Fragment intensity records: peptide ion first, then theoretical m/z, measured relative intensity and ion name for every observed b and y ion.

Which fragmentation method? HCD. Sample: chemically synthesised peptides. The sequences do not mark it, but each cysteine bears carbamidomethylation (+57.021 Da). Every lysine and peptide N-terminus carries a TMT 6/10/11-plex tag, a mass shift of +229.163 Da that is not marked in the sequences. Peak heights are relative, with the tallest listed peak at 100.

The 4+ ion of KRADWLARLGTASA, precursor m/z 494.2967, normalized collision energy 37
mz:310.536 int:100 [b(4)+++]
mz:465.300 int:52 [b(4)++]
mz:576.354 int:36 [b(11)+++]
mz:177.087 int:30 [y(2)]
mz:600.033 int:21 [b(12)+++]
mz:1045.579 int:10 [y(10)]
mz:629.044 int:9 [b(13)+++]
mz:485.970 int:6 [b(8)+++]
mz:542.672 int:5 [b(10)+++]
mz:248.515 int:3 [b(2)+++]
mz:410.257 int:3 [b(6)+++]
mz:558.340 int:3 [b(5)++]
mz:614.882 int:3 [b(6)++]
mz:650.401 int:3 [b(7)++]
mz:746.416 int:3 [y(8)]
mz:294.218 int:2 [b(1)++]
mz:372.268 int:2 [b(2)++]
mz:433.936 int:2 [b(7)+++]
mz:859.500 int:2 [y(9)]
mz:864.028 int:2 [b(11)++]
mz:407.787 int:1 [b(3)++]
mz:675.378 int:1 [y(7)]

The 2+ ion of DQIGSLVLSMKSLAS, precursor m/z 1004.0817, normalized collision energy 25
mz:951.560 int:100 [b(14)++]
mz:916.042 int:63 [b(13)++]
mz:815.984 int:34 [b(11)++]
mz:586.340 int:23 [b(3)]
mz:345.197 int:21 [b(1)]
mz:952.534 int:21 [y(7)]
mz:859.500 int:19 [b(12)++]
mz:1065.618 int:18 [y(8)]
mz:942.546 int:16 [b(7)]
mz:1055.630 int:14 [b(8)]
mz:843.477 int:12 [b(6)]
mz:473.256 int:10 [b(2)]
mz:643.361 int:8 [b(4)]
mz:1164.686 int:8 [y(9)]
mz:1421.823 int:8 [y(12)]
mz:730.393 int:7 [b(5)]
mz:865.501 int:7 [y(6)]
mz:734.461 int:6 [y(5)]
mz:1142.662 int:5 [b(9)]
mz:1364.802 int:3 [y(11)]
mz:1662.966 int:3 [y(14)]

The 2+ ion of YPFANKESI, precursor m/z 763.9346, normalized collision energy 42
mz:393.234 int:100 [b(1)]
mz:1134.636 int:40 [y(8)]
mz:819.477 int:17 [y(5)]
mz:890.514 int:16 [y(6)]
mz:705.434 int:14 [y(4)]
mz:637.355 int:13 [b(3)]
mz:708.392 int:9 [b(4)]
mz:1037.583 int:8 [y(7)]
mz:490.286 int:7 [b(2)]
mz:822.435 int:7 [b(5)]
mz:654.871 int:4 [b(7)++]
mz:590.350 int:3 [b(6)++]
mz:567.821 int:2 [y(8)++]
mz:698.387 int:2 [b(8)++]
mz:219.134 int:1 [y(2)]

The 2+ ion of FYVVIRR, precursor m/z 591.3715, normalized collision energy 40
mz:175.119 int:100 [y(1)]
mz:639.370 int:52 [b(3)]
mz:738.439 int:44 [b(4)]
mz:540.302 int:32 [b(2)]
mz:377.239 int:22 [b(1)]
mz:851.523 int:16 [b(5)]
mz:504.316 int:5 [b(6)++]
mz:805.504 int:5 [y(6)]
mz:331.220 int:2 [y(2)]
mz:543.373 int:2 [y(4)]
mz:642.441 int:2 [y(5)]

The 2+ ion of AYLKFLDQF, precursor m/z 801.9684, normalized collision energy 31
mz:655.400 int:100 [b(7)++]
mz:719.429 int:46 [b(8)++]
mz:597.886 int:13 [b(6)++]
mz:541.344 int:9 [b(5)++]
mz:467.810 int:8 [b(4)++]
mz:1302.729 int:7 [y(8)]
mz:301.207 int:6 [b(1)]
mz:464.271 int:6 [b(2)]
mz:1026.582 int:6 [y(6)]
mz:577.355 int:5 [b(3)]
mz:1139.666 int:5 [y(7)]
mz:934.613 int:3 [b(4)]
mz:1309.792 int:3 [b(7)]
mz:1081.681 int:2 [b(5)]
mz:1194.765 int:2 [b(6)]

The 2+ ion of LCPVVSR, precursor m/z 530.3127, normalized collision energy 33
mz:175.119 int:100 [y(1)]
mz:699.406 int:95 [b(4)]
mz:503.285 int:90 [b(2)]
mz:717.371 int:79 [y(6)]
mz:798.474 int:78 [b(5)]
mz:343.254 int:52 [b(1)]
mz:557.341 int:50 [y(5)]
mz:885.507 int:45 [b(6)]
mz:262.151 int:14 [y(2)]
mz:361.219 int:3 [y(3)]
mz:600.338 int:3 [b(3)]

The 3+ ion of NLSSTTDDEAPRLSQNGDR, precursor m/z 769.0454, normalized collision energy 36
mz:621.813 int:100 [y(11)++]
mz:679.326 int:65 [y(12)++]
mz:1066.009 int:60 [b(18)++]
mz:175.119 int:55 [y(1)]
mz:557.292 int:55 [y(10)++]
mz:1063.510 int:50 [b(8)]
mz:344.213 int:25 [b(1)]
mz:924.920 int:25 [y(17)++]
mz:948.484 int:25 [b(7)]
mz:521.773 int:20 [y(9)++]
mz:981.462 int:20 [y(18)++]
mz:457.297 int:15 [b(2)]
mz:1192.553 int:15 [b(9)]
mz:544.329 int:10 [b(3)]
mz:732.409 int:10 [b(5)]
mz:758.876 int:10 [b(12)++]
mz:789.385 int:10 [y(7)]
mz:1008.495 int:10 [b(17)++]
mz:631.361 int:5 [b(4)]
mz:979.984 int:5 [b(16)++]

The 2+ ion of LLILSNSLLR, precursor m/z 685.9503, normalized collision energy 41
mz:343.254 int:100 [b(1)]
mz:456.338 int:77 [b(2)]
mz:175.119 int:59 [y(1)]
mz:569.422 int:45 [b(3)]
mz:1028.646 int:28 [y(9)]
mz:682.506 int:25 [b(4)]
mz:915.562 int:22 [y(8)]
mz:802.478 int:20 [y(7)]
mz:970.613 int:17 [b(7)]
mz:769.539 int:14 [b(5)]
mz:689.394 int:11 [y(6)]
mz:883.581 int:11 [b(6)]
mz:288.203 int:5 [y(2)]
mz:401.287 int:5 [y(3)]
mz:488.319 int:5 [y(4)]
mz:602.362 int:4 [y(5)]
mz:1083.698 int:3 [b(8)]